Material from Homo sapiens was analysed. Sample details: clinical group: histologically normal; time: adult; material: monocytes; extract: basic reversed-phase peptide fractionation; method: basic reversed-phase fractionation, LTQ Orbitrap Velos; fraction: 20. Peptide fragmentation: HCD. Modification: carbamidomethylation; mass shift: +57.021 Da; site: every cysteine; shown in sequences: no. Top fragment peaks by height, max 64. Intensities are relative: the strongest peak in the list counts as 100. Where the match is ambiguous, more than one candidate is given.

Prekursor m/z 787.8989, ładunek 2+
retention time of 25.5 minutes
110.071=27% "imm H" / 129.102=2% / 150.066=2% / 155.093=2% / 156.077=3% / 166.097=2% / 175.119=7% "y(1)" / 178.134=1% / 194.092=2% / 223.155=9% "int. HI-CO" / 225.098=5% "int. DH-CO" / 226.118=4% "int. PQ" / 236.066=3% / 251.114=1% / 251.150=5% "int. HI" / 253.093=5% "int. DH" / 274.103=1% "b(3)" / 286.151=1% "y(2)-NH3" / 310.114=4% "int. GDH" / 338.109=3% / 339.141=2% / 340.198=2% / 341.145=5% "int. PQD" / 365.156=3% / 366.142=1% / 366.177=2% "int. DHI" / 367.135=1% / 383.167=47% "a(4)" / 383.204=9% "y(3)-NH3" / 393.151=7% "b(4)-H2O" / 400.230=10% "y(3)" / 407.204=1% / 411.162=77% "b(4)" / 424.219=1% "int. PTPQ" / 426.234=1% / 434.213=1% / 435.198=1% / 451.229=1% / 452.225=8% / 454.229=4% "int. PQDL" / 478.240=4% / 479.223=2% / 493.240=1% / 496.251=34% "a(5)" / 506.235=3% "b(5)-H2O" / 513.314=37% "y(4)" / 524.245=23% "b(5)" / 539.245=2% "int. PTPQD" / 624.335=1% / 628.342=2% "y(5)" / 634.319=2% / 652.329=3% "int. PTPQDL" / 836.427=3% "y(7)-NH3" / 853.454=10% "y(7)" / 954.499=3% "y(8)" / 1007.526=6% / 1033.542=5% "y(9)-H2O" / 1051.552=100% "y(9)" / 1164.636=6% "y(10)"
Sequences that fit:
- TGDHIPTPQDLPQR 99%
Chemical formula: C67H107N21O23 | Calculated monoisotopic mass: 1573.7849 Da | Share of listed intensity explained: 88%